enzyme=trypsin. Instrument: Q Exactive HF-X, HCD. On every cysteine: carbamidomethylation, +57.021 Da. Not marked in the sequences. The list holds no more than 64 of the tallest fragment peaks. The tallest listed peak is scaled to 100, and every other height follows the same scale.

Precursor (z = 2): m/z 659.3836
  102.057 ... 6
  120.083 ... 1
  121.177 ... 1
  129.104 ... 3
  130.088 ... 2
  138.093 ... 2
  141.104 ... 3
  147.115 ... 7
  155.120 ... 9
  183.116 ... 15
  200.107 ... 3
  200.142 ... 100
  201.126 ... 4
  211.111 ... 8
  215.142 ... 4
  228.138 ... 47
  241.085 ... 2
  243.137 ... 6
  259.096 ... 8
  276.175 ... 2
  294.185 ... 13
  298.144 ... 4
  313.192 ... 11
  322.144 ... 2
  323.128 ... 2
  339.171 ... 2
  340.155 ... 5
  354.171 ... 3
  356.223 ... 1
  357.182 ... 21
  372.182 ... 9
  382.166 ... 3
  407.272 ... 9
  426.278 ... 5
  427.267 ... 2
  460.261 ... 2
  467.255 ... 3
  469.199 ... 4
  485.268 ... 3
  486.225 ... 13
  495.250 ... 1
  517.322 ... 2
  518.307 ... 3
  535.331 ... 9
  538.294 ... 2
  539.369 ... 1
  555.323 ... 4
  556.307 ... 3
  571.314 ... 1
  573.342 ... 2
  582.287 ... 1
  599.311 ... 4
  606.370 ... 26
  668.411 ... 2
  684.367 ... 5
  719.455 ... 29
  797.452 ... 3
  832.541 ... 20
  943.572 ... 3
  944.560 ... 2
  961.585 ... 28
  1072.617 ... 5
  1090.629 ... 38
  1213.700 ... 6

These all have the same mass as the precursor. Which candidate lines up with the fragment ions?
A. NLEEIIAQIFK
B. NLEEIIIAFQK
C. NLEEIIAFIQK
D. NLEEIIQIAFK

Answer: A
How many b and y ions match? 13 for A, 10 for B, 11 for C and 11 for D.

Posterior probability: 99%
Peak identities:
- 200.142: a_2
- 228.138: b_2
- 1090.629: y_9
- 719.455: y_6
- 961.585: y_8
- 606.370: y_5
- 357.182: b_3
- 832.541: y_7
- 486.225: b_4
- 294.185: y_2
- 313.192: int(IAQ)
- 407.272: y_3
- 535.331: y_4
- 372.182: int(LEE)
- 259.096: int(EE)
- 211.111: b_2-NH3
- 147.115: y_1
- 243.137: int(LE)
- 102.057: immonium E
- 426.278: int(IIAQ)
- 1072.617: y_9-H2O
- 340.155: b_3-NH3
- 599.311: b_5
- 469.199: b_4-NH3
- 215.142: int(LE-CO)
- 200.107: int(AQ)
- 518.307: y_4-NH3
- 129.104: y_1-H2O
- 354.171: int(LEE-H2O)
- 485.268: int(LEEI)
- 943.572: y_8-H2O
- 339.171: b_3-H2O
- 241.085: int(EE-H2O)
- 130.088: y_1-NH3
- 517.322: y_4-H2O
- 460.261: int(AQIF)
- 944.560: y_8-NH3
- 276.175: y_2-H2O
- 571.314: a_5
- 356.223: int(EII)
- 120.083: immonium F
- 582.287: b_5-NH3